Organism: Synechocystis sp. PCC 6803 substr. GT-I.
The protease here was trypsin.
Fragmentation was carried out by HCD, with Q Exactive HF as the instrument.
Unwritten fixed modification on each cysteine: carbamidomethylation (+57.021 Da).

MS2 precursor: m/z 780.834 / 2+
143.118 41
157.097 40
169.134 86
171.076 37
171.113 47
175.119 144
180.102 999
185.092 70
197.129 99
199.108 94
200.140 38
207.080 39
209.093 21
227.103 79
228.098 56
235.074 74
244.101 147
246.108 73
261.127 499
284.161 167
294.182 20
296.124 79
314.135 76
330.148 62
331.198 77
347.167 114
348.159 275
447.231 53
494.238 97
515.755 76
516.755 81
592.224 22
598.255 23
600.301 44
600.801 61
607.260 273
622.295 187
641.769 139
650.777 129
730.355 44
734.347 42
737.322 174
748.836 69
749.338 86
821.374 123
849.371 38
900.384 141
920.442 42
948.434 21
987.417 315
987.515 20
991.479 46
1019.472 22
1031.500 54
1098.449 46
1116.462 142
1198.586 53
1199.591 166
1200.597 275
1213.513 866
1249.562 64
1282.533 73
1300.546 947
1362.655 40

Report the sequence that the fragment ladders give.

The precursor sits at m/z 780.834 with charge 2+, so the neutral mass is 1559.653 Da.

The y ions, taken from the C-terminus, build up from water plus a proton (19.018):
y1 175.119: +156.101 = R
y3 347.167: +172.048 = a gap that fits D + G (order open)
y4 494.238: +147.071 = F
y5 622.295: +128.057 = Q
y6 737.322: +115.027 = D
y7 900.384: +163.062 = Y
y8 987.417: +87.033 = S
y9 1116.462: +129.045 = E
y10 1213.513: +97.051 = P
y11 1300.546: +87.033 = S
From: last y ion; to: whole peptide (MH+); difference: 260.11 = a gap that fits L/I + M(+15.99), or P + Y (order open)

b ions: N-terminus first, starting mass one proton (1.007):
b2 261.127: +260.120 = a gap that fits L/I + M(+15.99), or P + Y (order open)
b3 348.159: +87.032 = S

What the steps support is (260.120 Da)SPESYDQF(172.048 Da)R; they leave the rest open.

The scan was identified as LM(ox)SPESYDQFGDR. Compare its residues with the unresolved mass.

Gap 260.120 -> LM(ox) (260.119)
Gap 172.048 -> GD (172.048)
The whole peptide comes to 1559.656 Da, against 1559.653 measured.

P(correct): 99%
Peak labels: internal-SP-CO (157.10), y1+ (175.12), internal-SP (185.09), b2-CH4SO+ (197.13), internal-PE-CO (199.11), internal-M(ox)S-CO (207.08), internal-PE-H2O (209.09), internal-PE (227.10), internal-M(ox)S (235.07), b2+ (261.13), b3-CH4SO+ (284.16), internal-SPE-H2O (296.12), internal-SPE (314.14), b3-H2O+ (330.15), y3+ (347.17), b3+ (348.16), y4+ (494.24), internal-PESYD (592.22), y10-H2O++ (598.26), y10++ (607.26), y5+ (622.30), y11-H2O++ (641.77), y11++ (650.78), y6+ (737.32), p-CH4SO++ (748.84), p-CH4SO++ iso1 (749.34), y7+ (900.38), y8+ (987.42), y9-H2O+ (1098.45), y9+ (1116.46), y10+ (1213.51), y11-H2O+ (1282.53), y11+ (1300.55)